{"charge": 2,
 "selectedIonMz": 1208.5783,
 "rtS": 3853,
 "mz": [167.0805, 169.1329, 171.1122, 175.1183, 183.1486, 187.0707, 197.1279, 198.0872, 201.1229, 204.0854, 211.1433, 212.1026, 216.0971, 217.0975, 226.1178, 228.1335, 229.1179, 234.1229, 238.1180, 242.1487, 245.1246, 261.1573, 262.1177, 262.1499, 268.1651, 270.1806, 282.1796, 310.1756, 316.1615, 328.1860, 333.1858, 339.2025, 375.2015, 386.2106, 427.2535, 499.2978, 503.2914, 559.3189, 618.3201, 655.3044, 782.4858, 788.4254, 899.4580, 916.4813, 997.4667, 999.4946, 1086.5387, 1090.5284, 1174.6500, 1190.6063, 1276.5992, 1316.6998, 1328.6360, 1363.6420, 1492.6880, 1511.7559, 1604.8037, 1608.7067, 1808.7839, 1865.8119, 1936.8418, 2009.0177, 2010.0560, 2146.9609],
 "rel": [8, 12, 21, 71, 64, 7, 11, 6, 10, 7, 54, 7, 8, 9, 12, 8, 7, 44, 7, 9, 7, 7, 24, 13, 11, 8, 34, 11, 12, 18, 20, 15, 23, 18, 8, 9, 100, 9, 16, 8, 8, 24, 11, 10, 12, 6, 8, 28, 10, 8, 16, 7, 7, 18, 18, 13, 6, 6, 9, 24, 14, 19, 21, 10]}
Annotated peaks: 175.12 -> y1, 262.15 -> y2, 333.19 -> y3, 503.29 -> y5, 618.32 -> y6, 788.43 -> y8, 916.48 -> y9, 1090.53 -> y10, 1276.60 -> y11, 1363.64 -> y12, 1492.69 -> y13, 1808.78 -> y16, 1865.81 -> y17, 1936.84 -> y18, 2146.96 -> y20, 171.11 -> b2, 270.18 -> b3, 245.12 -> y2-NH3, 316.16 -> y3-NH3, 899.46 -> y9-NH3, 169.13 -> int(VP-CO), 183.15 -> int(PL-CO), 197.13 -> int(VP), 198.09 -> int(AGS-H2O), 201.12 -> int(LD-CO), 211.14 -> int(PL), 216.10 -> int(AGS), 229.12 -> int(LD), 242.15 -> int(LAG), 282.18 -> int(PLA), 339.20 -> int(PLAG)
Proposed sequence: GLVPLAGSNDESWC(+71.04)QGLDGLASR (0.90)
Bonds covered: 16 of 22
Observed mass: 2415.142 Da

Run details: Proteolysis: trypsin. Fragmentation: HCD.